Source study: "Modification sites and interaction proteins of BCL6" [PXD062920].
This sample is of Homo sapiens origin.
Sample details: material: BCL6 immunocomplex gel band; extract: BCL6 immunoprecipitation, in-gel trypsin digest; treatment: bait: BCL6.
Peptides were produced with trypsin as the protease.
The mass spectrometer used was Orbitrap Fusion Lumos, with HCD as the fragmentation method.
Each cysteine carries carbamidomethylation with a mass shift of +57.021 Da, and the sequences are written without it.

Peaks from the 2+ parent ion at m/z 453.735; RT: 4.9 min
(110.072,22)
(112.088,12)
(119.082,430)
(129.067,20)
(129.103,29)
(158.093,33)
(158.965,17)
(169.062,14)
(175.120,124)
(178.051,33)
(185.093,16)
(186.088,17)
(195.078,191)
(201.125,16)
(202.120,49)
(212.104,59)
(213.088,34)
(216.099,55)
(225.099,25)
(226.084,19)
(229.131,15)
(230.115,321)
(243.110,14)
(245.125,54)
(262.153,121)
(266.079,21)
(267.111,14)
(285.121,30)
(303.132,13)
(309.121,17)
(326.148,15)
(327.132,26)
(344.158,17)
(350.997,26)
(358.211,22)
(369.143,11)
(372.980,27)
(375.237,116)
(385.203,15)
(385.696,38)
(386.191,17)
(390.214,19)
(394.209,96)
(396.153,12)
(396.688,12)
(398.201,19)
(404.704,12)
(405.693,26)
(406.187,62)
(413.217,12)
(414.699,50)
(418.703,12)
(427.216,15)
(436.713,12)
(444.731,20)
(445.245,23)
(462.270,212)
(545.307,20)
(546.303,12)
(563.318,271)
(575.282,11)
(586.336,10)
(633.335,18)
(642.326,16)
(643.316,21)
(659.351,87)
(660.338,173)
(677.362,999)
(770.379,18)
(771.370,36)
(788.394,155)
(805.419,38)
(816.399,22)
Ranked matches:
1) TQNTSLSR, probability 99%
PTMs: none
Molecular formula: C35H63N13O15
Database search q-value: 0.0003
Organism: Homo sapiens
Stretches of unproven order: none
Matched peaks: imm(R-NH3) = 112.088; y1-NH3 = 158.093; y1 = 175.120; int SL = 201.125; a2 = 202.120; b2-H2O = 212.104; b2-NH3 = 213.088; int NT = 216.099; b2 = 230.115; int QN = 243.110; y2-NH3 = 245.125; y2 = 262.153; int NTS-H2O = 285.121; int NTS = 303.132; b3-H2O = 326.148; b3-NH3 = 327.132; b3 = 344.158; y3-NH3 = 358.211; y3 = 375.237; y7-H2O++ = 394.209; prec-H2O++ = 444.731; y4-NH3 = 445.245; y4 = 462.270; y5-H2O = 545.307; y5 = 563.318; y6-H2O = 659.351; y6-NH3 = 660.338; y6 = 677.362; y7-NH3 = 788.394; y7 = 805.419